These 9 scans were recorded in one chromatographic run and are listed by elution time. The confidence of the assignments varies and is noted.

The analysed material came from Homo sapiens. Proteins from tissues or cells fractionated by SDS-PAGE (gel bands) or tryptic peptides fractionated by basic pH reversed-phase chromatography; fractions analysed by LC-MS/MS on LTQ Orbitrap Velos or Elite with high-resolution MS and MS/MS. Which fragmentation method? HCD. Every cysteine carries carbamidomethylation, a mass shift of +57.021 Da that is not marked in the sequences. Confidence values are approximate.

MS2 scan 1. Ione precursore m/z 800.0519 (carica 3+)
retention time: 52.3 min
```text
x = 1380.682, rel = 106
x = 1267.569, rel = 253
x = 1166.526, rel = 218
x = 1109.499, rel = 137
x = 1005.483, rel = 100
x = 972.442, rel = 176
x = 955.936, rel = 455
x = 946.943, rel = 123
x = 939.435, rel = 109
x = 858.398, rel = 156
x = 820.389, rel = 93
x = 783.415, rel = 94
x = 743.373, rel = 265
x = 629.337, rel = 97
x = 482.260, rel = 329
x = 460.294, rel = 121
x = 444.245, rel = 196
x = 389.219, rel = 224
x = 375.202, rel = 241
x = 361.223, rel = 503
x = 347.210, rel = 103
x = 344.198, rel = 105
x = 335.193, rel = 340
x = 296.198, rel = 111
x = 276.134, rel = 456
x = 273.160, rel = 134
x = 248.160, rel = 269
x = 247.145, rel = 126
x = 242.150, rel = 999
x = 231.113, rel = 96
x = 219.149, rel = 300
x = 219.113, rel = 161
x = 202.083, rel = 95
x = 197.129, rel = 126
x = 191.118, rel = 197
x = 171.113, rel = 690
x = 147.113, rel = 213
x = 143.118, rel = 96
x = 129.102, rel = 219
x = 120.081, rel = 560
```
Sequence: LGAFVGGSAGNSLTGHNN(deam)NFFSTK - 90%; or LGAFVGGSAGNSLTGHNNN(deam)FFSTK - 5%
Fragment matches for the first candidate:
```text
x = 1380.682, rel = 106, label = n/a
x = 1267.569, rel = 253, label = y11
x = 1166.526, rel = 218, label = y10
x = 1109.499, rel = 137, label = y9
x = 1005.483, rel = 100, label = n/a
x = 972.442, rel = 176, label = y8
x = 955.936, rel = 455, label = y19²⁺
x = 946.943, rel = 123, label = n/a
x = 939.435, rel = 109, label = n/a
x = 858.398, rel = 156, label = y7
x = 820.389, rel = 93, label = n/a
x = 783.415, rel = 94, label = n/a
x = 743.373, rel = 265, label = y6
x = 629.337, rel = 97, label = n/a
x = 482.260, rel = 329, label = y4
x = 460.294, rel = 121, label = n/a
x = 444.245, rel = 196, label = n/a
x = 389.219, rel = 224, label = b4
x = 375.202, rel = 241, label = GAFV internal
x = 361.223, rel = 503, label = a4
x = 347.210, rel = 103, label = n/a
x = 344.198, rel = 105, label = n/a
x = 335.193, rel = 340, label = y3
x = 296.198, rel = 111, label = n/a
x = 276.134, rel = 456, label = GAF internal
x = 273.160, rel = 134, label = n/a
x = 248.160, rel = 269, label = y2
x = 247.145, rel = 126, label = FV internal
x = 242.150, rel = 999, label = b3
x = 231.113, rel = 96, label = n/a
x = 219.149, rel = 300, label = FV-CO internal
x = 219.113, rel = 161, label = AF internal
x = 202.083, rel = 95, label = NS internal
x = 197.129, rel = 126, label = n/a
x = 191.118, rel = 197, label = AF-CO internal
x = 171.113, rel = 690, label = b2
x = 147.113, rel = 213, label = y1
x = 143.118, rel = 96, label = a2
x = 129.102, rel = 219, label = y1-H2O
x = 120.081, rel = 560, label = F immonium
```

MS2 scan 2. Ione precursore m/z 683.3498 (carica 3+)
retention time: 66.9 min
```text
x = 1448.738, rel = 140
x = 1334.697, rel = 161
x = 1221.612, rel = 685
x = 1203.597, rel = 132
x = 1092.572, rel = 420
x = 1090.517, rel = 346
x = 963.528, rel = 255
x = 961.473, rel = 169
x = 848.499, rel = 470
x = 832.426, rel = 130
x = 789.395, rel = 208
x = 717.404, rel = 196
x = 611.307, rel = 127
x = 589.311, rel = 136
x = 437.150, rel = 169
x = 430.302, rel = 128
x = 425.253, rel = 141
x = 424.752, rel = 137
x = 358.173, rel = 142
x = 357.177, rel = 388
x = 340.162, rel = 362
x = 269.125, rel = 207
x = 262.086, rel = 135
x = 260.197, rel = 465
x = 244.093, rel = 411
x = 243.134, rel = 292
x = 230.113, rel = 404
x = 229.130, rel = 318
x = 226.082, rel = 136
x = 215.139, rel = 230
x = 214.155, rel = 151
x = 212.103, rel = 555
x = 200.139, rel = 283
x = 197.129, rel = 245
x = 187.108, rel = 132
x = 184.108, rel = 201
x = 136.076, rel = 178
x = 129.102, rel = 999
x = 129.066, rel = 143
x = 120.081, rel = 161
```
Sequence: AGTQIENIEEDFRDGLKL - 99%
Fragment matches:
```text
x = 1448.738, rel = 140, label = y12
x = 1334.697, rel = 161, label = y11
x = 1221.612, rel = 685, label = y10
x = 1203.597, rel = 132, label = y10-H2O
x = 1092.572, rel = 420, label = y9
x = 1090.517, rel = 346, label = n/a
x = 963.528, rel = 255, label = y8
x = 961.473, rel = 169, label = n/a
x = 848.499, rel = 470, label = y7
x = 832.426, rel = 130, label = n/a
x = 789.395, rel = 208, label = y13²⁺
x = 717.404, rel = 196, label = n/a
x = 611.307, rel = 127, label = y10²⁺
x = 589.311, rel = 136, label = n/a
x = 437.150, rel = 169, label = n/a
x = 430.302, rel = 128, label = y4
x = 425.253, rel = 141, label = y7²⁺ isotope
x = 424.752, rel = 137, label = y7²⁺
x = 358.173, rel = 142, label = b4
x = 357.177, rel = 388, label = IEN internal
x = 340.162, rel = 362, label = b4-H2O
x = 269.125, rel = 207, label = n/a
x = 262.086, rel = 135, label = n/a
x = 260.197, rel = 465, label = y2
x = 244.093, rel = 411, label = EN internal
x = 243.134, rel = 292, label = IE internal
x = 230.113, rel = 404, label = b3
x = 229.130, rel = 318, label = n/a
x = 226.082, rel = 136, label = EN-H2O internal
x = 215.139, rel = 230, label = IE-CO internal
x = 214.155, rel = 151, label = n/a
x = 212.103, rel = 555, label = b3-H2O
x = 200.139, rel = 283, label = n/a
x = 197.129, rel = 245, label = n/a
x = 187.108, rel = 132, label = n/a
x = 184.108, rel = 201, label = n/a
x = 136.076, rel = 178, label = n/a
x = 129.102, rel = 999, label = n/a
x = 129.066, rel = 143, label = b2
x = 120.081, rel = 161, label = F immonium
```

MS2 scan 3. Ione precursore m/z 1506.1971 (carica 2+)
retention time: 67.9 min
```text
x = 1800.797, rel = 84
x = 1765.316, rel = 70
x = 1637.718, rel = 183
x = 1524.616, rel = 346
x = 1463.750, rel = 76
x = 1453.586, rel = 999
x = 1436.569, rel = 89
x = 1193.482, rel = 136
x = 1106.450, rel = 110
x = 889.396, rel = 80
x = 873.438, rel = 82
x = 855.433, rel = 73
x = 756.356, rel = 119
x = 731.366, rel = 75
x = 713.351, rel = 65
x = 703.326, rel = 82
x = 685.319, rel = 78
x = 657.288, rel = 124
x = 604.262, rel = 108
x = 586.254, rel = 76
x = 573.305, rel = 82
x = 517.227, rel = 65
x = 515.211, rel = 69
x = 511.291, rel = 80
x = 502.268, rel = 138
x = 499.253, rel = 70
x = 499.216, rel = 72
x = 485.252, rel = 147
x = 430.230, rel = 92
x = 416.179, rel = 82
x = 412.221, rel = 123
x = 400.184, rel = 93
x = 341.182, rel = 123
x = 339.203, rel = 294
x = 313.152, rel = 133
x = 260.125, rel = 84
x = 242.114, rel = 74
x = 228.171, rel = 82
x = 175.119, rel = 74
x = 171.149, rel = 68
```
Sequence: VVSATASDAAPLQYLAPYSGCSMGEYFR - 90%
Fragment matches:
```text
x = 1800.797, rel = 84, label = y15
x = 1765.316, rel = 70, label = n/a
x = 1637.718, rel = 183, label = y14
x = 1524.616, rel = 346, label = y13
x = 1463.750, rel = 76, label = n/a
x = 1453.586, rel = 999, label = y12
x = 1436.569, rel = 89, label = y12-NH3
x = 1193.482, rel = 136, label = y10
x = 1106.450, rel = 110, label = y9
x = 889.396, rel = 80, label = y7
x = 873.438, rel = 82, label = b10
x = 855.433, rel = 73, label = b10-H2O
x = 756.356, rel = 119, label = n/a
x = 731.366, rel = 75, label = b8
x = 713.351, rel = 65, label = b8-H2O
x = 703.326, rel = 82, label = n/a
x = 685.319, rel = 78, label = n/a
x = 657.288, rel = 124, label = n/a
x = 604.262, rel = 108, label = n/a
x = 586.254, rel = 76, label = n/a
x = 573.305, rel = 82, label = n/a
x = 517.227, rel = 65, label = n/a
x = 515.211, rel = 69, label = n/a
x = 511.291, rel = 80, label = b6-H2O
x = 502.268, rel = 138, label = PLQY internal
x = 499.253, rel = 70, label = n/a
x = 499.216, rel = 72, label = n/a
x = 485.252, rel = 147, label = y3
x = 430.230, rel = 92, label = n/a
x = 416.179, rel = 82, label = n/a
x = 412.221, rel = 123, label = n/a
x = 400.184, rel = 93, label = n/a
x = 341.182, rel = 123, label = n/a
x = 339.203, rel = 294, label = b4-H2O
x = 313.152, rel = 133, label = n/a
x = 260.125, rel = 84, label = SAT internal
x = 242.114, rel = 74, label = SAT-H2O internal
x = 228.171, rel = 82, label = n/a
x = 175.119, rel = 74, label = y1
x = 171.149, rel = 68, label = a2
```

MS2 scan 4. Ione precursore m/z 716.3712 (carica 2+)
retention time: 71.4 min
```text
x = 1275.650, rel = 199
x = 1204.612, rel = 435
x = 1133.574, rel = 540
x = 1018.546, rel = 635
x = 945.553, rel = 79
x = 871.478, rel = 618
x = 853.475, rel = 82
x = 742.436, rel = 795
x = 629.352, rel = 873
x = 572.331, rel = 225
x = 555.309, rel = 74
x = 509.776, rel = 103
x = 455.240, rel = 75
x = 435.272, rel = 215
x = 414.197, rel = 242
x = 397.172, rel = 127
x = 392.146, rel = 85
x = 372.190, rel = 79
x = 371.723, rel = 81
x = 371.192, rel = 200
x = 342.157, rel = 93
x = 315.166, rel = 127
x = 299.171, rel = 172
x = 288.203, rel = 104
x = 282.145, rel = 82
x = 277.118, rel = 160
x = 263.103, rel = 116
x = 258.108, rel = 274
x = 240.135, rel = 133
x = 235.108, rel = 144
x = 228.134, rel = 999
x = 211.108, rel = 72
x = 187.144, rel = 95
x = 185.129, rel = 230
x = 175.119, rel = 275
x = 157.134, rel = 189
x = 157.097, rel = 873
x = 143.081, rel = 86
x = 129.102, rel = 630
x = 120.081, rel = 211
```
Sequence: (carb)-LAADFEIGHFLR - 99%
Fragment matches:
```text
x = 1275.650, rel = 199, label = y11
x = 1204.612, rel = 435, label = y10
x = 1133.574, rel = 540, label = y9
x = 1018.546, rel = 635, label = y8
x = 945.553, rel = 79, label = n/a
x = 871.478, rel = 618, label = y7
x = 853.475, rel = 82, label = y7-H2O
x = 742.436, rel = 795, label = y6
x = 629.352, rel = 873, label = y5
x = 572.331, rel = 225, label = y4
x = 555.309, rel = 74, label = y4-NH3
x = 509.776, rel = 103, label = y8²⁺
x = 455.240, rel = 75, label = IGHF internal
x = 435.272, rel = 215, label = y3
x = 414.197, rel = 242, label = b4
x = 397.172, rel = 127, label = n/a
x = 392.146, rel = 85, label = DFE internal
x = 372.190, rel = 79, label = n/a
x = 371.723, rel = 81, label = y6²⁺
x = 371.192, rel = 200, label = n/a
x = 342.157, rel = 93, label = GHF internal
x = 315.166, rel = 127, label = n/a
x = 299.171, rel = 172, label = b3
x = 288.203, rel = 104, label = y2
x = 282.145, rel = 82, label = n/a
x = 277.118, rel = 160, label = FE internal
x = 263.103, rel = 116, label = DF internal
x = 258.108, rel = 274, label = AAD internal
x = 240.135, rel = 133, label = n/a
x = 235.108, rel = 144, label = DF-CO internal
x = 228.134, rel = 999, label = b2
x = 211.108, rel = 72, label = n/a
x = 187.144, rel = 95, label = n/a
x = 185.129, rel = 230, label = n/a
x = 175.119, rel = 275, label = y1
x = 157.134, rel = 189, label = n/a
x = 157.097, rel = 873, label = b1
x = 143.081, rel = 86, label = AA internal
x = 129.102, rel = 630, label = a1
x = 120.081, rel = 211, label = F immonium
```

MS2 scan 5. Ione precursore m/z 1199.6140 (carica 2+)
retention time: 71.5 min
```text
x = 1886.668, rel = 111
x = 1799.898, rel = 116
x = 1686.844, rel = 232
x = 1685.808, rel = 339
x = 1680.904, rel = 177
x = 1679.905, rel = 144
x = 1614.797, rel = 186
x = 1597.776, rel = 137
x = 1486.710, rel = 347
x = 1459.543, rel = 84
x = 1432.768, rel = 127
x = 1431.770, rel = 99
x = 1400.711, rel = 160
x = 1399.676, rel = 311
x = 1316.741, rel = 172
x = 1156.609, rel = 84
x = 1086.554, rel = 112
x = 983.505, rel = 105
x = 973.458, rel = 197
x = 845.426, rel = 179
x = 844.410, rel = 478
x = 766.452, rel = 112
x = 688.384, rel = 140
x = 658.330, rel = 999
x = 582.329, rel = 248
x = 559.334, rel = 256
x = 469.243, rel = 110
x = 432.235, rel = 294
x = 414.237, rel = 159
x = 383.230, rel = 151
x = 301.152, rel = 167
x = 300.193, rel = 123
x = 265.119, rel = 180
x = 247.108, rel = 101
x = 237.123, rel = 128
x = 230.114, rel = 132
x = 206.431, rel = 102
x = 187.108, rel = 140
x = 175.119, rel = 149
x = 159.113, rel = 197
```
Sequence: SVLTQALAQSGQQLEWPEAWR - 99%
Fragment matches:
```text
x = 1886.668, rel = 111, label = n/a
x = 1799.898, rel = 116, label = n/a
x = 1686.844, rel = 232, label = n/a
x = 1685.808, rel = 339, label = y14
x = 1680.904, rel = 177, label = n/a
x = 1679.905, rel = 144, label = n/a
x = 1614.797, rel = 186, label = n/a
x = 1597.776, rel = 137, label = n/a
x = 1486.710, rel = 347, label = y12
x = 1459.543, rel = 84, label = n/a
x = 1432.768, rel = 127, label = n/a
x = 1431.770, rel = 99, label = n/a
x = 1400.711, rel = 160, label = n/a
x = 1399.676, rel = 311, label = y11
x = 1316.741, rel = 172, label = n/a
x = 1156.609, rel = 84, label = n/a
x = 1086.554, rel = 112, label = y8
x = 983.505, rel = 105, label = n/a
x = 973.458, rel = 197, label = y7
x = 845.426, rel = 179, label = n/a
x = 844.410, rel = 478, label = y6
x = 766.452, rel = 112, label = b8-H2O
x = 688.384, rel = 140, label = n/a
x = 658.330, rel = 999, label = y5
x = 582.329, rel = 248, label = b6-H2O
x = 559.334, rel = 256, label = n/a
x = 469.243, rel = 110, label = n/a
x = 432.235, rel = 294, label = y3
x = 414.237, rel = 159, label = LTQA internal
x = 383.230, rel = 151, label = b4-H2O
x = 301.152, rel = 167, label = TQA internal
x = 300.193, rel = 123, label = b3
x = 265.119, rel = 180, label = n/a
x = 247.108, rel = 101, label = n/a
x = 237.123, rel = 128, label = n/a
x = 230.114, rel = 132, label = TQ internal
x = 206.431, rel = 102, label = n/a
x = 187.108, rel = 140, label = b2
x = 175.119, rel = 149, label = y1
x = 159.113, rel = 197, label = a2
```

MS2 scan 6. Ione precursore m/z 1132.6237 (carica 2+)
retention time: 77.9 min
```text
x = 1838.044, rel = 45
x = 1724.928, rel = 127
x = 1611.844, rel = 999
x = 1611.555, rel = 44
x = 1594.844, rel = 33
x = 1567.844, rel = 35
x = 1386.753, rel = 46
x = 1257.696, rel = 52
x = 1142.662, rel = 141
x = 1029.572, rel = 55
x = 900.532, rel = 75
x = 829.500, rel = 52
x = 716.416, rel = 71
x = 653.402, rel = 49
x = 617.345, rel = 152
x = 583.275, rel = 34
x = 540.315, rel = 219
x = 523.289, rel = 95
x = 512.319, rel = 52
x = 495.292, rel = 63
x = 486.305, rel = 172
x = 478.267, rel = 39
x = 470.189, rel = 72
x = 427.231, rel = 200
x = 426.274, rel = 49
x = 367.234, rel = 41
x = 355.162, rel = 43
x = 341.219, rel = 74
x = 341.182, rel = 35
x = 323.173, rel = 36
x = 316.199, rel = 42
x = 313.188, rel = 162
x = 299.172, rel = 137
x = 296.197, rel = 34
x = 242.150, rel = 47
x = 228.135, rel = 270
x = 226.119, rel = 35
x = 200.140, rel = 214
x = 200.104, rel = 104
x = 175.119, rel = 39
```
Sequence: NIAQLLPQEDLEALVMPTLR - 99%
Fragment matches:
```text
x = 1838.044, rel = 45, label = n/a
x = 1724.928, rel = 127, label = y15
x = 1611.844, rel = 999, label = y14
x = 1611.555, rel = 44, label = n/a
x = 1594.844, rel = 33, label = n/a
x = 1567.844, rel = 35, label = n/a
x = 1386.753, rel = 46, label = n/a
x = 1257.696, rel = 52, label = y11
x = 1142.662, rel = 141, label = y10
x = 1029.572, rel = 55, label = y9
x = 900.532, rel = 75, label = y8
x = 829.500, rel = 52, label = y7
x = 716.416, rel = 71, label = y6
x = 653.402, rel = 49, label = b6
x = 617.345, rel = 152, label = y5
x = 583.275, rel = 34, label = PQEDL internal
x = 540.315, rel = 219, label = b5
x = 523.289, rel = 95, label = b5-NH3
x = 512.319, rel = 52, label = a5
x = 495.292, rel = 63, label = n/a
x = 486.305, rel = 172, label = y4
x = 478.267, rel = 39, label = n/a
x = 470.189, rel = 72, label = PQED internal
x = 427.231, rel = 200, label = b4
x = 426.274, rel = 49, label = IAQL internal
x = 367.234, rel = 41, label = n/a
x = 355.162, rel = 43, label = PQE internal
x = 341.219, rel = 74, label = n/a
x = 341.182, rel = 35, label = n/a
x = 323.173, rel = 36, label = n/a
x = 316.199, rel = 42, label = n/a
x = 313.188, rel = 162, label = IAQ internal
x = 299.172, rel = 137, label = b3
x = 296.197, rel = 34, label = n/a
x = 242.150, rel = 47, label = QL internal
x = 228.135, rel = 270, label = b2
x = 226.119, rel = 35, label = PQ internal
x = 200.140, rel = 214, label = a2
x = 200.104, rel = 104, label = AQ internal
x = 175.119, rel = 39, label = y1
```

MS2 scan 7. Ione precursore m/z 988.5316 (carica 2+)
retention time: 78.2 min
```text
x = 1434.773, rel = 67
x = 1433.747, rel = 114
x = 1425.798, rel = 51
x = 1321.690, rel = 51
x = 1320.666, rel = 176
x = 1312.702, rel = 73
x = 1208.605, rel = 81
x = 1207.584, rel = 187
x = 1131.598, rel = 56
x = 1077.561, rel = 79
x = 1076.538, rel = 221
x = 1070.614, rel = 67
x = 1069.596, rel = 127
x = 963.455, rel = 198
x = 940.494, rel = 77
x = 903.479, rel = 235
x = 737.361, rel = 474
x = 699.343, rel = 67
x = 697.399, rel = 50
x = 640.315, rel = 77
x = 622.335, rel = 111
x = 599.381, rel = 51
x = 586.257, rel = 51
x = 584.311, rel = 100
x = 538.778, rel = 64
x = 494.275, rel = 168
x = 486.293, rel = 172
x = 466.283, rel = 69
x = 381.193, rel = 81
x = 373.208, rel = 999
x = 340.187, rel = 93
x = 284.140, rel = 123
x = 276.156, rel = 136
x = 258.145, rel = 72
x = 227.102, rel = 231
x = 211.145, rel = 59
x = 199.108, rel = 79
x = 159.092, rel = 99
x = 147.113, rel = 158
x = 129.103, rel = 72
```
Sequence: GLPPWLQDPELMLLPEK - 99%
Fragment matches:
```text
x = 1434.773, rel = 67, label = n/a
x = 1433.747, rel = 114, label = n/a
x = 1425.798, rel = 51, label = n/a
x = 1321.690, rel = 51, label = n/a
x = 1320.666, rel = 176, label = n/a
x = 1312.702, rel = 73, label = n/a
x = 1208.605, rel = 81, label = n/a
x = 1207.584, rel = 187, label = n/a
x = 1131.598, rel = 56, label = n/a
x = 1077.561, rel = 79, label = n/a
x = 1076.538, rel = 221, label = n/a
x = 1070.614, rel = 67, label = n/a
x = 1069.596, rel = 127, label = y9
x = 963.455, rel = 198, label = n/a
x = 940.494, rel = 77, label = n/a
x = 903.479, rel = 235, label = y15²⁺
x = 737.361, rel = 474, label = PPWLQD internal
x = 699.343, rel = 67, label = n/a
x = 697.399, rel = 50, label = PELMLL internal
x = 640.315, rel = 77, label = n/a
x = 622.335, rel = 111, label = PPWLQ internal
x = 599.381, rel = 51, label = y5
x = 586.257, rel = 51, label = n/a
x = 584.311, rel = 100, label = PELML internal
x = 538.778, rel = 64, label = n/a
x = 494.275, rel = 168, label = LPPW internal
x = 486.293, rel = 172, label = y4
x = 466.283, rel = 69, label = n/a
x = 381.193, rel = 81, label = PPW internal
x = 373.208, rel = 999, label = y3
x = 340.187, rel = 93, label = PEL internal
x = 284.140, rel = 123, label = PW internal
x = 276.156, rel = 136, label = y2
x = 258.145, rel = 72, label = y2-H2O
x = 227.102, rel = 231, label = PE internal
x = 211.145, rel = 59, label = LP internal
x = 199.108, rel = 79, label = PE-CO internal
x = 159.092, rel = 99, label = W immonium
x = 147.113, rel = 158, label = y1
x = 129.103, rel = 72, label = y1-H2O
```

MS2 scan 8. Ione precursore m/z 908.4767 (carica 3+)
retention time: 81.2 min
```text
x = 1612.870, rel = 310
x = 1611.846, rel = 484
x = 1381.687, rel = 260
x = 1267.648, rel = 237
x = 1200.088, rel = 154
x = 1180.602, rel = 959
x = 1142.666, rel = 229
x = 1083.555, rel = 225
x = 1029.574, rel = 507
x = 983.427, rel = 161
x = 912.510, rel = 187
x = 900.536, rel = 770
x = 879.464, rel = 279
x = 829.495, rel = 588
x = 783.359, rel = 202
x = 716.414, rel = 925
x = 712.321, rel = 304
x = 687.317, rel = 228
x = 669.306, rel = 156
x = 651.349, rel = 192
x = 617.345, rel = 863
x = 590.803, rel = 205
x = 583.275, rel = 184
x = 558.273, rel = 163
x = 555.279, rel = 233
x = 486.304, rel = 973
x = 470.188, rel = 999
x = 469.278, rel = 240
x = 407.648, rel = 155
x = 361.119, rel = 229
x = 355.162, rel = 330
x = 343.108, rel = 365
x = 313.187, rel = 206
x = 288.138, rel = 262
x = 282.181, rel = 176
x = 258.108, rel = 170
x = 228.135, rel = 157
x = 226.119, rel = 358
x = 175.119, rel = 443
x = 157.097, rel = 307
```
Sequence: EACVNIAQLLPQEDLEALVMPTLR - 90%
Fragment matches:
```text
x = 1612.870, rel = 310, label = n/a
x = 1611.846, rel = 484, label = y14
x = 1381.687, rel = 260, label = n/a
x = 1267.648, rel = 237, label = n/a
x = 1200.088, rel = 154, label = n/a
x = 1180.602, rel = 959, label = n/a
x = 1142.666, rel = 229, label = y10
x = 1083.555, rel = 225, label = n/a
x = 1029.574, rel = 507, label = y9
x = 983.427, rel = 161, label = n/a
x = 912.510, rel = 187, label = n/a
x = 900.536, rel = 770, label = y8
x = 879.464, rel = 279, label = n/a
x = 829.495, rel = 588, label = y7
x = 783.359, rel = 202, label = n/a
x = 716.414, rel = 925, label = y6
x = 712.321, rel = 304, label = PQEDLE internal
x = 687.317, rel = 228, label = b6
x = 669.306, rel = 156, label = b6-H2O
x = 651.349, rel = 192, label = n/a
x = 617.345, rel = 863, label = y5
x = 590.803, rel = 205, label = n/a
x = 583.275, rel = 184, label = PQEDL internal
x = 558.273, rel = 163, label = n/a
x = 555.279, rel = 233, label = n/a
x = 486.304, rel = 973, label = y4
x = 470.188, rel = 999, label = PQED internal
x = 469.278, rel = 240, label = y4-NH3
x = 407.648, rel = 155, label = n/a
x = 361.119, rel = 229, label = b3
x = 355.162, rel = 330, label = PQE internal
x = 343.108, rel = 365, label = b3-H2O
x = 313.187, rel = 206, label = IAQ internal
x = 288.138, rel = 262, label = n/a
x = 282.181, rel = 176, label = n/a
x = 258.108, rel = 170, label = QE internal
x = 228.135, rel = 157, label = NI internal
x = 226.119, rel = 358, label = PQ internal
x = 175.119, rel = 443, label = y1
x = 157.097, rel = 307, label = n/a
```

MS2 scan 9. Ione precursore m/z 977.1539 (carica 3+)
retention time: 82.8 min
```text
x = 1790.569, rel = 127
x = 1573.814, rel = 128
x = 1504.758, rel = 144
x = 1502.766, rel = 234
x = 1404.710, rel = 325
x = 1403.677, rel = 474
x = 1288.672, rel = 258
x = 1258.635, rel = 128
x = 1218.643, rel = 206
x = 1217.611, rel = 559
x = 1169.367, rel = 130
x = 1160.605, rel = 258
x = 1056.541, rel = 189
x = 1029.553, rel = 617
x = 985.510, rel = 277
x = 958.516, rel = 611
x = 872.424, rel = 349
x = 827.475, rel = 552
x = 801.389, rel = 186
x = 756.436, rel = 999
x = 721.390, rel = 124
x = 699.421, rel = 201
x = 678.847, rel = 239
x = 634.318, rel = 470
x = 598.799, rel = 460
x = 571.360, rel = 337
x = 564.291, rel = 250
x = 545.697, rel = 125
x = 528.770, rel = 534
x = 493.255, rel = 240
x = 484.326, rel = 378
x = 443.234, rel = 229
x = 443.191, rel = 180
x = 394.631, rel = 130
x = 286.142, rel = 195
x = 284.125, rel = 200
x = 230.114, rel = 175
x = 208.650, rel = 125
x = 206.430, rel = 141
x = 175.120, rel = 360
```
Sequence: N(deam)SVQSGNLALAASAAAVDAGMAMAGQSPVLR - 50%; or NSVQSGN(deam)LALAASAAAVDAGMAMAGQSPVLR - 25%; or NSVQ(deam)SGNLALAASAAAVDAGMAMAGQSPVLR - 20%
Fragment matches for the first candidate:
```text
x = 1790.569, rel = 127, label = n/a
x = 1573.814, rel = 128, label = y16
x = 1504.758, rel = 144, label = n/a
x = 1502.766, rel = 234, label = y15
x = 1404.710, rel = 325, label = n/a
x = 1403.677, rel = 474, label = y14
x = 1288.672, rel = 258, label = y13
x = 1258.635, rel = 128, label = n/a
x = 1218.643, rel = 206, label = n/a
x = 1217.611, rel = 559, label = y12
x = 1169.367, rel = 130, label = n/a
x = 1160.605, rel = 258, label = y11
x = 1056.541, rel = 189, label = b11
x = 1029.553, rel = 617, label = y10
x = 985.510, rel = 277, label = b10
x = 958.516, rel = 611, label = y9
x = 872.424, rel = 349, label = b9
x = 827.475, rel = 552, label = y8
x = 801.389, rel = 186, label = b8
x = 756.436, rel = 999, label = y7
x = 721.390, rel = 124, label = n/a
x = 699.421, rel = 201, label = y6
x = 678.847, rel = 239, label = n/a
x = 634.318, rel = 470, label = n/a
x = 598.799, rel = 460, label = n/a
x = 571.360, rel = 337, label = y5
x = 564.291, rel = 250, label = n/a
x = 545.697, rel = 125, label = n/a
x = 528.770, rel = 534, label = n/a
x = 493.255, rel = 240, label = n/a
x = 484.326, rel = 378, label = y4
x = 443.234, rel = 229, label = n/a
x = 443.191, rel = 180, label = n/a
x = 394.631, rel = 130, label = n/a
x = 286.142, rel = 195, label = AVD internal
x = 284.125, rel = 200, label = b3-H2O
x = 230.114, rel = 175, label = AAS internal
x = 208.650, rel = 125, label = n/a
x = 206.430, rel = 141, label = n/a
x = 175.120, rel = 360, label = y1
```